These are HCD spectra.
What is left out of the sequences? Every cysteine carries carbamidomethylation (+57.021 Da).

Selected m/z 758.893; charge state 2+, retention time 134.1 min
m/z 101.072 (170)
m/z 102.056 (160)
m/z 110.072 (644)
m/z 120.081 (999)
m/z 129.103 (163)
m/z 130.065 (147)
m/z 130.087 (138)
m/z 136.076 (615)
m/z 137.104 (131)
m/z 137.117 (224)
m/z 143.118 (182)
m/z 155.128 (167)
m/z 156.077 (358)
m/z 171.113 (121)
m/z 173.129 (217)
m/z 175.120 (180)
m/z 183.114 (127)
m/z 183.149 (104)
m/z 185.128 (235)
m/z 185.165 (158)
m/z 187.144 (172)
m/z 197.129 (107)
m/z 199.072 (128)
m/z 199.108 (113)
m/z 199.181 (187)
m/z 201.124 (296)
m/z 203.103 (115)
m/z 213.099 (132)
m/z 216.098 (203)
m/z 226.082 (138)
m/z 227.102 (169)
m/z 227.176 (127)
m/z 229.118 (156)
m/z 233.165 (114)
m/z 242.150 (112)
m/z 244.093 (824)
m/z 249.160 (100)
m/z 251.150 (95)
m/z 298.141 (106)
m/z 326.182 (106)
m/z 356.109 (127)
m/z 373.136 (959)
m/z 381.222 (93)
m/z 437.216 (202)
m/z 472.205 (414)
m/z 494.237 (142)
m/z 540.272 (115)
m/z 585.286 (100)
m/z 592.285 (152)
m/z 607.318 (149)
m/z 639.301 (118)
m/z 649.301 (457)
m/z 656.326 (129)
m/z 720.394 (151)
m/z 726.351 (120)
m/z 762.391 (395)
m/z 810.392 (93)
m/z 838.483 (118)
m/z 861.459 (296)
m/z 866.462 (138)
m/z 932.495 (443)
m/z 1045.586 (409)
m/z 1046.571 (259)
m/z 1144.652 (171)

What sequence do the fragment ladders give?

The precursor is at m/z 758.893, its charge is 2+, and its neutral mass is 1515.771 Da.

y ions: C-terminus first, starting mass water plus a proton (19.018):
y1 156.077: +137.059 = H
y2 213.099: +57.022 = G
y3 326.182: +113.083 = L/I
y5 592.285: +266.103 = a gap consistent with E + H
y6 649.301: +57.016 = G
y7 762.391: +113.090 = L/I
y8 861.459: +99.068 = V
y9 932.495: +71.036 = A
y10 1045.586: +113.091 = L/I
y11 1144.652: +99.066 = V
End of the y ladder to MH+: 372.13 = a stretch that the mass alone does not identify

Starting from a proton (1.007), the b series reads from the N-terminus:
b2 244.093: +243.086 = a gap consistent with D + Q, or E + N, or G + W
b3 373.136: +129.043 = E
b4 472.205: +99.069 = V
b5 585.286: +113.081 = L/I
b6 656.326: +71.040 = A

These steps get as far as [243.086]EVLAVLG[266.103]LGH, leaving the gaps open. Read L as L or I.

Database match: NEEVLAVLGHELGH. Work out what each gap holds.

NE weighs 243.086, for the gap of 243.086.
HE weighs 266.102, for the gap of 266.103.
The whole peptide comes to 1515.768 Da, against 1515.771 measured.

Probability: 99%
Fragment assignments: 102.056 (immonium E), 110.072 (immonium H), 143.118 (int. AV-CO), 156.077 (y1), 171.113 (int. AV), 185.128 (int. LA), 201.124 (int. EV-CO), 213.099 (y2), 216.098 (a2), 226.082 (b2-H2O), 229.118 (int. EV), 244.093 (b2), 326.182 (y3), 356.109 (b3-NH3), 373.136 (b3), 437.216 (y4-H2O), 472.205 (b4), 585.286 (b5), 592.285 (y5), 639.301 (b6-NH3), 649.301 (y6), 656.326 (b6), 762.391 (y7), 861.459 (y8), 932.495 (y9), 1045.586 (y10), 1144.652 (y11)